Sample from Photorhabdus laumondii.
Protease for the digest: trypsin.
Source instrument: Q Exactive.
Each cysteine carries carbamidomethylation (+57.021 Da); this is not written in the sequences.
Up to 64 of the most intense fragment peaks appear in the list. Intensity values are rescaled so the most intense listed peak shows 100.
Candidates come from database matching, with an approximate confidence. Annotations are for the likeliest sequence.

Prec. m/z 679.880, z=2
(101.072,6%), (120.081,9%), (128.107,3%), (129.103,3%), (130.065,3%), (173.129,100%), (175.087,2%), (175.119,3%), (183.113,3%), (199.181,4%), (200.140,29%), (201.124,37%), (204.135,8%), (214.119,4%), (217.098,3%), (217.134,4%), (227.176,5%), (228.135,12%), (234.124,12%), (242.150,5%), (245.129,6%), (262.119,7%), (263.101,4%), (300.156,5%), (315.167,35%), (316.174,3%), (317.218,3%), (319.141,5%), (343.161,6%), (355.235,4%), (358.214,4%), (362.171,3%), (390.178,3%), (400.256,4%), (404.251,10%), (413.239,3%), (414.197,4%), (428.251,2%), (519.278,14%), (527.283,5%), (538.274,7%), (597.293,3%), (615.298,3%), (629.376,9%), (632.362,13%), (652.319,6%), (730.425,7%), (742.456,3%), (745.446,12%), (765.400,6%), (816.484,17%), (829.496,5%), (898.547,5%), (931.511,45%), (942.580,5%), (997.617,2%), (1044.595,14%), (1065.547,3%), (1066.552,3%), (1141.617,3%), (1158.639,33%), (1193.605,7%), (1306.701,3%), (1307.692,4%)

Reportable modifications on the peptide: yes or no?
Yes: deamidation on N9.

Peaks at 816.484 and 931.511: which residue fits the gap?
A residue mass of 115.027, that of aspartate (D), matches the observed gap of 115.027.

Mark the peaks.
  204.135 y2
  317.218 y3
  404.251 y4
  519.278 y5
  632.362 y6
  745.446 y7
  816.484 y8
  931.511 y9
  1044.595 y10
  1158.639 y11
  201.124 b2
  315.167 b3
  428.251 b4
  129.103 y1-18
  1141.617 y11-17
  183.113 b2-18
  597.293 b6-17
  173.129 a2
  400.256 a4
  199.181 int(LI-28)
  200.140 int(NI-28)
  214.119 int(VN)
  227.176 int(LI)
  228.135 int(NI)
  300.156 int(IDA)
  343.161 int(NID)
  413.239 int(IDAL)
  414.197 int(NIDA)
  316.174 b3 13C

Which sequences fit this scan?
#1 TVNIDALIN[Deamidated]SLGK (very strong, 99%)

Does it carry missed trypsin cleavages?
Count: 0.